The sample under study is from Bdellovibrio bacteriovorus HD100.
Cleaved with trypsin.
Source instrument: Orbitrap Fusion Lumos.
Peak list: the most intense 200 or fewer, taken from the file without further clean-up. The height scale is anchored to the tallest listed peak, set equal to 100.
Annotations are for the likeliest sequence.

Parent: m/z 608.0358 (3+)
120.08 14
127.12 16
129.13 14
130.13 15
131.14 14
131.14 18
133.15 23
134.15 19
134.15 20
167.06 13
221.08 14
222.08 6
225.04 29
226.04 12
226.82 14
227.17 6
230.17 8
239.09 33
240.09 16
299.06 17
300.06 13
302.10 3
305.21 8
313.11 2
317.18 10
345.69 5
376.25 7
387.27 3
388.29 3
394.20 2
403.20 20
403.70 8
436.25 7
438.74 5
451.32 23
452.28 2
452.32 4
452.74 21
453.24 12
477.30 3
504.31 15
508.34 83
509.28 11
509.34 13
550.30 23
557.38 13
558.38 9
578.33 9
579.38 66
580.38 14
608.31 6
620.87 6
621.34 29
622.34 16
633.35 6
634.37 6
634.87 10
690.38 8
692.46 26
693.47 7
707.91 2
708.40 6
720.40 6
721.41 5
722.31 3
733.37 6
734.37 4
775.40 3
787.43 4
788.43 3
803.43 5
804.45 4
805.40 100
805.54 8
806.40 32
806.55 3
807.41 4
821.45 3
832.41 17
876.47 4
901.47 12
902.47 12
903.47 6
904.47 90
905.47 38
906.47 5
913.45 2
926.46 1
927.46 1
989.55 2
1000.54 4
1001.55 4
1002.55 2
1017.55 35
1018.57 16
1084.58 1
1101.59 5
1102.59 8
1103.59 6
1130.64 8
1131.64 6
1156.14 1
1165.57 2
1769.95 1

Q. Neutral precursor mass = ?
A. Take the m/z, subtract 1.00728, multiply what remains by 3, and you get 1821.086 Da.

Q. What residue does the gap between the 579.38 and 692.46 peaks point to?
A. The spacing of 113.08 matches leucine or isoleucine (L/I), whose residue mass is 113.08.

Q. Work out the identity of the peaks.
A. 451.32 y1 +K(tmtpro), 508.34 y2 +G, 579.38 y3 +A, 692.46 y4 +I, 376.25 b1 +(tmtpro)-A, 504.31 b2 +Q, 633.35 b3 +E, 805.40 b5 +GD, 904.47 b6 +V, 1017.55 b7 +I, 1130.64 b8 +L, 876.47 a6, 989.55 a7, 227.17 IL internal, 302.10 EGD internal, 305.21 whole tag, 127.12 reporter ion, 129.13 reporter ion, 130.13 reporter ion, 131.14 reporter ion, 131.14 reporter ion, 133.15 reporter ion, 134.15 reporter ion, 134.15 reporter ion, 452.32 y1 iso1, 509.34 y2 iso1, 580.38 y3 iso1, 693.47 y4 iso1, 806.40 b5 iso1, 807.41 b5 iso2, 905.47 b6 iso1, 906.47 b6 iso2, 1131.64 b8 iso1

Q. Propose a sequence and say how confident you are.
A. (tmtpro)-AQEGDVILIAGK(tmtpro) 0.99
Further peaks fit a co-eluting peptide: (tmtpro)-MNAVTVNDDGLVLR/3 at m/z 607.67, with 387.27 y3, 550.30 b2, 557.38 y5, 621.34 b3, 720.40 b4, 787.43 y7, 821.45 b5, 901.47 y8, 1000.54 y9, 1101.59 y10